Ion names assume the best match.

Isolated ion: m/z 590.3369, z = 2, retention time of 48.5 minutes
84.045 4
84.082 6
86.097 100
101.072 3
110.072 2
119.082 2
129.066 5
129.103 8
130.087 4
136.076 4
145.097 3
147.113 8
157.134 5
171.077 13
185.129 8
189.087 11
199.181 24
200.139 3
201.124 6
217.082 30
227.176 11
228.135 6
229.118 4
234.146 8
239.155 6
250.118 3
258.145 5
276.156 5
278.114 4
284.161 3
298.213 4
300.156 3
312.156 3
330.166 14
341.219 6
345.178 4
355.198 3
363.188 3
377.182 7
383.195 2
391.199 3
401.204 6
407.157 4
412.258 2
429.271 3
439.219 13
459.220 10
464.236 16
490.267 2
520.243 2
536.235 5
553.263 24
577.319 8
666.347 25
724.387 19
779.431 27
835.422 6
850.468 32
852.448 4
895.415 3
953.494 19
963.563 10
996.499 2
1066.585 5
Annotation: {"y1 +K": 147.113, "y2 +S": 234.146, "y3 +E": 363.188, "y4 +T": 464.236, "y5 +I": 577.319, "y6 +F": 724.387, "y7 +Q": 852.448, "y8 +T": 953.494, "y9 +L": 1066.585, "b2 +IL": 227.176, "y1-H2O": 129.103, "y1-NH3": 130.087, "y3-H2O": 345.178, "y7-NH3": 835.422, "a2": 199.181, "internal TQF": 377.182, "internal LTQF": 490.267, "imm(E-H2O)": 84.045, "imm(K-NH3)": 84.082, "imm(L/I)": 86.097, "imm(Q)": 101.072}
Assignment: ILTQFITESK
Confidence in the match: 99%
Modifications: none; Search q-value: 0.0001
Likely also present: TDLALINYEK (2+, m/z 590.32): b2 217.082, y2 276.156, b3 330.166, b4 401.204, y3 439.219, y4 553.263, y5 666.347, y6 779.431, y7 850.468

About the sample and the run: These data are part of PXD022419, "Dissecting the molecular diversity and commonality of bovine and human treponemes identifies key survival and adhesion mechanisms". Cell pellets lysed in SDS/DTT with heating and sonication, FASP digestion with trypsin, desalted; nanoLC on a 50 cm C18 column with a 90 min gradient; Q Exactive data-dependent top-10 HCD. Sample details: organism: Treponema phagedenis; material: cell pellet. Protein cleavage by trypsin. Measurements were performed with Q Exactive as the instrument.